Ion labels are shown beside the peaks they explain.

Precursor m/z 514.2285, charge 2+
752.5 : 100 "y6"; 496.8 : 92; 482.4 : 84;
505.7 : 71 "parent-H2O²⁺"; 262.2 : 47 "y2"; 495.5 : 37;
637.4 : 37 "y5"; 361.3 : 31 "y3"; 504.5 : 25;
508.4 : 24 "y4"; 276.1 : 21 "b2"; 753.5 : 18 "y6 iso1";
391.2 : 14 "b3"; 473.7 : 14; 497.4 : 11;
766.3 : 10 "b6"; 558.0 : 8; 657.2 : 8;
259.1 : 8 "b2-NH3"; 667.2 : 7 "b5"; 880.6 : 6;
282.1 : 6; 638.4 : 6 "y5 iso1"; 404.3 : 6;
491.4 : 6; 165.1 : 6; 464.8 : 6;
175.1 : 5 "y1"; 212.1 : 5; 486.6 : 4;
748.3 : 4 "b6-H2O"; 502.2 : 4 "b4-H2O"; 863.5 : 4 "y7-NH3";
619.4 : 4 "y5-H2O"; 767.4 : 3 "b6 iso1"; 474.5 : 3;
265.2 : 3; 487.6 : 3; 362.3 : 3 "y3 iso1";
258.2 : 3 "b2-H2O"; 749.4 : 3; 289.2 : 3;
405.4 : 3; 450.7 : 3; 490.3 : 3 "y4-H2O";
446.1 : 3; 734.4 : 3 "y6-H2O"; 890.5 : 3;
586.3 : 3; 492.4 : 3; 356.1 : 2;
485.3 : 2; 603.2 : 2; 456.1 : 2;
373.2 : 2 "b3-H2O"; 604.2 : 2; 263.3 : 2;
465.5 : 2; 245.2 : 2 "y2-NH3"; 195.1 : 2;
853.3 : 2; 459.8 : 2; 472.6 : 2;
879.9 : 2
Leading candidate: M(ox)QDEFVSR
Reliability: firm
Could also be: none found
Modified residues: oxidation on M1 | Molecular formula: C42H66N12O16S | Intensity explained: 53% | Bond coverage: 6 of 7 | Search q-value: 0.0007 | Observed mass: 1026.442 Da | Order taken from the database: M1-Q2

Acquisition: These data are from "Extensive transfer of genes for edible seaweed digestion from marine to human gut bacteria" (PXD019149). Sample species: Bacteroides thetaiotaomicron. Recorded for this sample: strain: 3731. Protease: trypsin. The instrument in this experiment was LTQ Orbitrap Classic; ions were fragmented by CID. The fragment scans are low resolution (about ±0.5 m/z).